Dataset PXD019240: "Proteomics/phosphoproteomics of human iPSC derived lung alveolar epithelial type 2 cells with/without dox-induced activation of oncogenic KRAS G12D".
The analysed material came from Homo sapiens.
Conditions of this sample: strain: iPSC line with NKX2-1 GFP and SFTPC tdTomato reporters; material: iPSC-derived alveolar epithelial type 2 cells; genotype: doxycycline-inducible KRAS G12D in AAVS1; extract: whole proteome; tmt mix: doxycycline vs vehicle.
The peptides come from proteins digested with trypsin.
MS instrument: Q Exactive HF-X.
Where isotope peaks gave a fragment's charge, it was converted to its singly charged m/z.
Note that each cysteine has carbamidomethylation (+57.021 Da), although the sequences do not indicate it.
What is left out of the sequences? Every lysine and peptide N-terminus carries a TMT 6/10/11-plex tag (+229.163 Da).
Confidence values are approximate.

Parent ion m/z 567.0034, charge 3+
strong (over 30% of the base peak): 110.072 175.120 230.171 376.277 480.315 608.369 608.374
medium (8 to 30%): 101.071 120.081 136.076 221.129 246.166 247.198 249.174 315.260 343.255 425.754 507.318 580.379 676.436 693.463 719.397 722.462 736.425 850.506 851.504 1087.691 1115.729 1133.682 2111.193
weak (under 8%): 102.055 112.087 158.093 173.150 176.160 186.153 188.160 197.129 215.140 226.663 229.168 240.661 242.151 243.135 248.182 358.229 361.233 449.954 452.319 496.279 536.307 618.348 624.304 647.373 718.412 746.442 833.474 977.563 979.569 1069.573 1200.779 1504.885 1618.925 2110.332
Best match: IHQLELQTMK (secure, 99%)
PTMs: only the fixed ones
Molecular formula: C70[13C]8H133N17[15N]2O20S
Calculated monoisotopic mass: 1697.9904 Da
Precursor mass error: -1.2 ppm
Intensity explained: 62%
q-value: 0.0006
Residues the ladder does not order: none
Fragment ions: 230.171 (tag ion), 608.374 (b3), 376.277 (y1), 480.315 (b2), 608.369 (y3), 110.072 (H immonium), 101.071 (Q immonium), 507.318 (y2), 343.255 (b1), 580.379 (a3), 851.504 (b5 13C), 850.506 (b5), 425.754 (b5++), 315.260 (a1), 719.397 (y4-NH3), 736.425 (y4), 452.319 (a2), 361.233 (b4++), 102.055 (E immonium), 240.661 (b2++), 833.474 (b5-NH3), 215.140 (int. LE-CO), 242.151 (int. QL), 718.412 (y4-H2O), 243.135 (int. LE)